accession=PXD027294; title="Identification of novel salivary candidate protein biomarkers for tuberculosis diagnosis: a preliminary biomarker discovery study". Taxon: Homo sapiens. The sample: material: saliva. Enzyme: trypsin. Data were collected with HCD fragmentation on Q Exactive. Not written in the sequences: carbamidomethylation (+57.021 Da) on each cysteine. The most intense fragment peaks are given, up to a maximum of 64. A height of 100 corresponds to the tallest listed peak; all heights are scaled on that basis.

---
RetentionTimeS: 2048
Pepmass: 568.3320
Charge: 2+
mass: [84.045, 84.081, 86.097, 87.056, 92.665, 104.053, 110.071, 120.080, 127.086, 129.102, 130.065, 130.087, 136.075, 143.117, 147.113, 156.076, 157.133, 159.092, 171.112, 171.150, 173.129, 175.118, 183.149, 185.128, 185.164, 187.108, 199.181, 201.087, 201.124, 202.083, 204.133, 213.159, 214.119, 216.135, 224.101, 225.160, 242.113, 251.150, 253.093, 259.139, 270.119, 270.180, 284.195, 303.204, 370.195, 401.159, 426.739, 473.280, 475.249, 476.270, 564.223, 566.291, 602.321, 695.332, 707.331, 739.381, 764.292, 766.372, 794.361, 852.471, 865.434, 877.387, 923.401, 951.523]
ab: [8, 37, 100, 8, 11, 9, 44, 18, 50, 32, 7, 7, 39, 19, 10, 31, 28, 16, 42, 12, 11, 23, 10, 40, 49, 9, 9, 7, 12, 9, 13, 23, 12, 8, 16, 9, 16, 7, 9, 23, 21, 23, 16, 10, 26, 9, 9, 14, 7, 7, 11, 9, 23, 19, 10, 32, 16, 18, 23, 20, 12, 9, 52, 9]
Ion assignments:
84.045 → imm. E-H2O
86.097 → imm. L/I
110.071 → imm. H
157.133 → a2
175.118 → y1
185.128 → b2
284.195 → b3
370.195 → y7²⁺
426.739 → y8²⁺
473.280 → y5
476.270 → y9²⁺
602.321 → y6
739.381 → y7
852.471 → y8
951.523 → y9
Candidate peptides:
1. ALVLHELGAGR | 99%
Theoretical neutral mass: 1134.6509 Da
Error: -1.3 ppm
Bond coverage: 6 of 10
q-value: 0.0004
Taxon: Homo sapiens
Cleavage: one end was not made by the enzyme
Stretches of unproven order: A1-L2, L7-G10